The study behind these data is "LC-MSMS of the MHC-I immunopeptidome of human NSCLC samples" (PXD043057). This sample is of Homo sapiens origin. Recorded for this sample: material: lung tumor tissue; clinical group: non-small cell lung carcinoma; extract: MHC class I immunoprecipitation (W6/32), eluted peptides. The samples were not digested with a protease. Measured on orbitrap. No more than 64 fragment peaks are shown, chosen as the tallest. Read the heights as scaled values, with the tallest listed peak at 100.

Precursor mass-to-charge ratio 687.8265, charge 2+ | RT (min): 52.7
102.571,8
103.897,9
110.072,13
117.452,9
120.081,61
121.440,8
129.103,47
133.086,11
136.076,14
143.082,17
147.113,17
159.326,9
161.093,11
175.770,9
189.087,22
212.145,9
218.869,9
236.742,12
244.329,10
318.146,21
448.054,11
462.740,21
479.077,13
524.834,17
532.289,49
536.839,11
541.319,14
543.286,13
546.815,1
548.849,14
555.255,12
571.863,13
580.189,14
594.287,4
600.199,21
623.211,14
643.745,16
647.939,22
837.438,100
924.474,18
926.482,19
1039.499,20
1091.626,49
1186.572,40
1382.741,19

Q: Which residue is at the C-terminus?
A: Lysine (K)

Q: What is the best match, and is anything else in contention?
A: STFDSPAHWAQK (confident)

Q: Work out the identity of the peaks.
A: 837.438 -> y7, 120.081 -> Imm-F, 532.289 -> y4, 129.103 -> y1-H2O, 1186.572 -> y10, 189.087 -> b2, 318.146 -> b3-H2O, 462.740 -> y8 2+, 1039.499 -> y9, 924.474 -> y8, 147.113 -> y1, 110.072 -> Imm-H, 161.093 -> a2

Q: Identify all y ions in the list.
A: y1, y4, y7, y8, y9 and y10.